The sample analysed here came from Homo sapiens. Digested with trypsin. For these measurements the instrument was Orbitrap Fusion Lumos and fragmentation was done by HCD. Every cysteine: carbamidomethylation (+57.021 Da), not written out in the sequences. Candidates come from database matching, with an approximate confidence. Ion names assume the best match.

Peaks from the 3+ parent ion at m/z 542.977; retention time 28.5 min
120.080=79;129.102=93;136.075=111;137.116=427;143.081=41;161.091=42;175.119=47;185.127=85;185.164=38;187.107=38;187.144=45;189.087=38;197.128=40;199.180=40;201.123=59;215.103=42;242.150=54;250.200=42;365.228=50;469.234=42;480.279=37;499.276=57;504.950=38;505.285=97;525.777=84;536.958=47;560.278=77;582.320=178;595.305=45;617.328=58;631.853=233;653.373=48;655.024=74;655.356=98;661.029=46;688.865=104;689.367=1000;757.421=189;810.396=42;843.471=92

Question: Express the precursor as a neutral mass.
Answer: That works out to 1625.909 Da: (m/z − 1.00728) × 3.

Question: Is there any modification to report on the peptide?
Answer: Yes. Modification list: a heavy SILAC label on K2, a heavy SILAC label on R12 and a heavy SILAC label on R13.

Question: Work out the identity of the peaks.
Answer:
  185.127 y1 +R[Label:13C(6)15N(4)]
  480.279 y3 +ER[Label:13C(6)15N(4)]
  595.305 y4 +D
  469.234 y7++ +QVD
  525.777 y8++ +L
  582.320 y9++ +L
  631.853 y10++ +V
  689.367 y11++ +D
  757.421 y12++ +K[Label:13C(6)15N(2)]
  505.285 y12+++
  250.200 b2 +LK[Label:13C(6)15N(2)]
  365.228 b3 +D
  187.107 internal DV-CO
  215.103 internal DV
  242.150 internal LQ

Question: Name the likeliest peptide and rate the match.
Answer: LK[Label:13C(6)15N(2)]DVLLQVDDER[Label:13C(6)15N(4)]R[Label:13C(6)15N(4)] (secure, 99%)